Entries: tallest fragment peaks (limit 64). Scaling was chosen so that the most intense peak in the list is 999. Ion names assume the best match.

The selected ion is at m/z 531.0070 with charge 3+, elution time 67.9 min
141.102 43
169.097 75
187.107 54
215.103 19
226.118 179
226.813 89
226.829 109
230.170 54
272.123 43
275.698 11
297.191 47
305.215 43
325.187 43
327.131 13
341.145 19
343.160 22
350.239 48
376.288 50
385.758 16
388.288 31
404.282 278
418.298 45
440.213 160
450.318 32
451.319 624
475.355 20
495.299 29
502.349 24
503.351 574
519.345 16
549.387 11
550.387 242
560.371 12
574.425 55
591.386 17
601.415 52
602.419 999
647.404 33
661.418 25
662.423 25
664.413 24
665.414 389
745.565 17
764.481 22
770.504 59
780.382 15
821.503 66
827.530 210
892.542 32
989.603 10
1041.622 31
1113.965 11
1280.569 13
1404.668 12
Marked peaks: 141.10: PA-CO internal | 169.10: PA internal | 187.11: VD-CO internal | 215.10: VD internal | 226.12: PAG internal | 272.12: GVD internal | 275.70: y2++ | 305.22: whole tag | 325.19: VPAG internal | 343.16: AGVD internal | 376.29: a1 | 404.28: b1 | 440.21: PAGVD internal | 451.32: y1 | 475.36: a2 | 495.30: y7++ | 503.35: b2 | 550.39: y2 | 574.43: a3 | 602.42: b3 | 647.40: y3-H2O | 665.41: y3 | 764.48: y4 | 770.50: b5 | 821.50: y5 | 827.53: b6 | 892.54: y6 | 1041.62: b8
Best candidate: (tmtpro)-VVVPAGVDVK(tmtpro) - confident, 99%
Intensity explained: 85%
Specificity: one end was not made by the enzyme
Order taken from the database: none

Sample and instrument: Proteins were subjected to digestion with trypsin. Data acquired on Orbitrap Fusion Lumos.